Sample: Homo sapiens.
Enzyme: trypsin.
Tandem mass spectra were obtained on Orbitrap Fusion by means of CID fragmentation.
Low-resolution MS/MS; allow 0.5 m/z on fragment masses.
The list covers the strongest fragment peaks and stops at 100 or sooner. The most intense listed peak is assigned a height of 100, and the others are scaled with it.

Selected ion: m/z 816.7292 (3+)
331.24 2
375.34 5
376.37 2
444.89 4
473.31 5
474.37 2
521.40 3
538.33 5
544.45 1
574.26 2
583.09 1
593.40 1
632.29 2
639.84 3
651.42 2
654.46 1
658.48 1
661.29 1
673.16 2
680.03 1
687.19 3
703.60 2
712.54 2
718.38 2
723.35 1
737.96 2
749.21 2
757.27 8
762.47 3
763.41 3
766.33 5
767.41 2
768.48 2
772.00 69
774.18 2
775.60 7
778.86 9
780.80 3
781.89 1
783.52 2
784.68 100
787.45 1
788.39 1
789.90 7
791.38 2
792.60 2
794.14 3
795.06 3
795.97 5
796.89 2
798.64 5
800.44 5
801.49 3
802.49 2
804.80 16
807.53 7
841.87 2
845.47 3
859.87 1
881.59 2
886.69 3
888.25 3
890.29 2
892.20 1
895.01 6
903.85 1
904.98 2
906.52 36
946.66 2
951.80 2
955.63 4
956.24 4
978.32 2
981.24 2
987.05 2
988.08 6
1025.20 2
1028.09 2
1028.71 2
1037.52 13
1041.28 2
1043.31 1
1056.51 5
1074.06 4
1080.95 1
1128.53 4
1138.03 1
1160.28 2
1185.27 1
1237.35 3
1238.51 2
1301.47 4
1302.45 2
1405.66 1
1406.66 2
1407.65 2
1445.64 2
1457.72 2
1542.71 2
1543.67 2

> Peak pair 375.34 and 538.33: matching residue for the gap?
With a residue mass of 163.06, tyrosine (Y) matches the gap of 162.99.

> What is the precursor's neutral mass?
A neutral mass of 2447.166 Da follows from (m/z − 1.00728) × 3.

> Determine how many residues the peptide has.
20 residues.

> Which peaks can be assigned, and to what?
375.34 y3, 521.40 y4-NH3, 538.33 y4, 766.33 y6, 767.41 y6 M+1, 772.00 y12 2+, 792.60 b13 2+, 906.52 b8, 1037.52 b17 2+, 1445.64 y11, 1542.71 y12, 1543.67 y12 M+1

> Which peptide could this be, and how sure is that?
(+229.16)-SIGSSGTSPPYC(+57.02)C(+57.02)VDLYSLR - 0.99

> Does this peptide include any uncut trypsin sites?
No, none.